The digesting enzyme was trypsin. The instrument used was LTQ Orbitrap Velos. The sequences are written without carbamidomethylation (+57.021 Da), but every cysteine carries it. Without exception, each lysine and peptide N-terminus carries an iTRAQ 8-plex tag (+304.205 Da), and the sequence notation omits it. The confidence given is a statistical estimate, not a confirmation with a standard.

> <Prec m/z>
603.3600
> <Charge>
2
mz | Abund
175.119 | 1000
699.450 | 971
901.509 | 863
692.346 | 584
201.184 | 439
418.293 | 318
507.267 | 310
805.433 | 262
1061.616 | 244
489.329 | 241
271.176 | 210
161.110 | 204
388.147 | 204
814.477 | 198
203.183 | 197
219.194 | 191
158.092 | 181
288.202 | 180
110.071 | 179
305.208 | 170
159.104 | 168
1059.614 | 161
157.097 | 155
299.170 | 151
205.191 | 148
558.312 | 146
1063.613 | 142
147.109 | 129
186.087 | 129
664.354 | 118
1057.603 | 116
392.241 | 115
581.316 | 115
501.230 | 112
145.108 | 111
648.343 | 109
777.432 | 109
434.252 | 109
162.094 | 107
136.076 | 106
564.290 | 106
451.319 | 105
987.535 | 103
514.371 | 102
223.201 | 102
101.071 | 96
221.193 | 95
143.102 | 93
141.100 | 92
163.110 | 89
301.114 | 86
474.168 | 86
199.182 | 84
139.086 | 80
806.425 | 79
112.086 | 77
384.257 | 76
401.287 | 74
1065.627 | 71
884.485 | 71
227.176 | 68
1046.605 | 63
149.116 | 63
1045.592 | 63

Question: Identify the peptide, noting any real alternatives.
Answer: SDGQLILR
Confidence: 99%

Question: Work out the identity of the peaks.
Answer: Q immonium = 101.07; R-NH3 immonium = 112.09; y1-NH3 = 158.09; y1 = 175.12; int GQ = 186.09; int LI-CO = 199.18; int LI = 227.18; y2-NH3 = 271.18; y2 = 288.20; int GQL = 299.17; int DGQ = 301.11; y3-NH3 = 384.26; b1 = 392.24; y3 = 401.29; b2 = 507.27; y4 = 514.37; b3 = 564.29; a4 = 664.35; b4 = 692.35; y6 = 699.45; b5 = 805.43; y7 = 814.48

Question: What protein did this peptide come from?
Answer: UDP-Glucose-Pyrophosphorylase/Phosphoglucomutase (UGP/PGM, B7GE51), residues 254 to 261.

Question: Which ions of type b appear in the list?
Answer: b1, b2, b3, b4 and b5.